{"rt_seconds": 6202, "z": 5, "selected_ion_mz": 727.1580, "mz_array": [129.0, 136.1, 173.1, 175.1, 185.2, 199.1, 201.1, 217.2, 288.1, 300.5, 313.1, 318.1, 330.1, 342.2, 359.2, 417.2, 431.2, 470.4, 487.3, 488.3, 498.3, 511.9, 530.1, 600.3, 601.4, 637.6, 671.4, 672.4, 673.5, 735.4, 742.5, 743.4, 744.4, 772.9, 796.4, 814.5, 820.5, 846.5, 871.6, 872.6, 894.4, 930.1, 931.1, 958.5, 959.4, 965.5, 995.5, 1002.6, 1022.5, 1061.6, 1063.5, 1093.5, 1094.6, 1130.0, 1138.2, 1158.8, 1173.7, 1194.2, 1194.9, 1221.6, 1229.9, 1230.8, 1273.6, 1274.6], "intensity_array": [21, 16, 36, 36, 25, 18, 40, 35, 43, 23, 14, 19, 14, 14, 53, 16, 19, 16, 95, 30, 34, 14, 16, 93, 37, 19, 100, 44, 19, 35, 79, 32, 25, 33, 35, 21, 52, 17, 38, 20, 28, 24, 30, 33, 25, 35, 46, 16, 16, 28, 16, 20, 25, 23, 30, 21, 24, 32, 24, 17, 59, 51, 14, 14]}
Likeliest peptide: LSDDVDLEQVANETHGHVGADLAALCSEAALQAIR
Reliability: 99%
Error: -1.3 ppm
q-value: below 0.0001
Observed mass: 3630.754 Da
Stretches of unproven order: D6-H17, V18-L22, A33-I34
Annotation: y6 (671.4), y4 (487.3), y5 (600.3), y7 (742.5), b24²⁺ (1229.9), y3 (359.2), y6+i (672.4), y2 or a3 (288.1), b2 (201.1), y8 (871.6), y5+i (601.4), a2 (173.1), y1 (175.1), y22³⁺ or b21³⁺ (735.4), b23³⁺ (796.4), b22³⁺ or y15²⁺ (772.9), y9 (958.5), y7+i (743.4), b23²⁺ (1194.2), b17²⁺ (931.1), y4+i (488.3), y10 (1061.6), y9+i (959.4), y34³⁺ (1173.7), b22²⁺ (1158.8), y8+i (872.6), b4 (431.2), b5 (530.1), y3-NH3 (342.2)

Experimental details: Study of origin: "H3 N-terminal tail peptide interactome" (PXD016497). Source organism: Xenopus laevis. Experimental condition: material: egg extract; extract: biotinylated H3.3 N-terminal tail peptide pull-down, streptavidin beads. The digest was prepared with trypsin. Peptides were fragmented with HCD and the spectra were recorded on Orbitrap Fusion. Low-resolution MS/MS; allow 0.5 m/z on fragment masses.